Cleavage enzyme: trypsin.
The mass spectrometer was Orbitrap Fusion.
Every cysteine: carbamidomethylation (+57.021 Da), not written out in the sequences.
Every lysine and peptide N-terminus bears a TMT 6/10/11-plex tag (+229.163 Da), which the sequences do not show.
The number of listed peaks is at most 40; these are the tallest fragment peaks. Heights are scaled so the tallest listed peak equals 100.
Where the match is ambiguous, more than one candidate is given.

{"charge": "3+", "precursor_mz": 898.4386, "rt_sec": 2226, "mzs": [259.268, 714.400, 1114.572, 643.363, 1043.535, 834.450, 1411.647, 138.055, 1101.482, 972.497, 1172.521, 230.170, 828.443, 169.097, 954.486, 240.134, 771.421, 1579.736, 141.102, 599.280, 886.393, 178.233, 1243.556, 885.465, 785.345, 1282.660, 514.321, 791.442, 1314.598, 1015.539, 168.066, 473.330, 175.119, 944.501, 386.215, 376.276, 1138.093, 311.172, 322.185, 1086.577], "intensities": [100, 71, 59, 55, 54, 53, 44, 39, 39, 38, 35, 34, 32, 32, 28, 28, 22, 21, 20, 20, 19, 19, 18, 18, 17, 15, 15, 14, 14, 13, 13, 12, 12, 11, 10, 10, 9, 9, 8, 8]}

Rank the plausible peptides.
* GLNEAGGGSAAPAPAAASQTGESSYSR	0.99

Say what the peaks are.
y1 +R: 175.119
y5: 599.280
y7 +GE: 785.345
y8 +T: 886.393
y10 +SQ: 1101.482
y11 +A: 1172.521
y12 +A: 1243.556
y13 +A: 1314.598
y14 +P: 1411.647
y16 +PA: 1579.736
b3 +GLN: 514.321
b4 +E: 643.363
b5 +A: 714.400
b6 +G: 771.421
b7 +G: 828.443
b8 +G: 885.465
b9 +S: 972.497
b10 +A: 1043.535
b11 +A: 1114.572
b13 +PA: 1282.660
b9-H2O: 954.486
a9: 944.501
a10: 1015.539
a11: 1086.577
internal AP-CO: 141.102
internal AP: 169.097
internal AAP: 240.134
internal AAPA: 311.172
whole tag: 230.170

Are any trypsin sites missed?
It has none.

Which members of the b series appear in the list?
b3, b4, b5, b6, b7, b8, b9, b10, b11 and b13.

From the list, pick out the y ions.
y1, y5, y7, y8, y10, y11, y12, y13, y14 and y16.

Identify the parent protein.
Sulfite reductase [NADPH] flavoprotein alpha-component (cysJ, O32214), residues 208 to 234.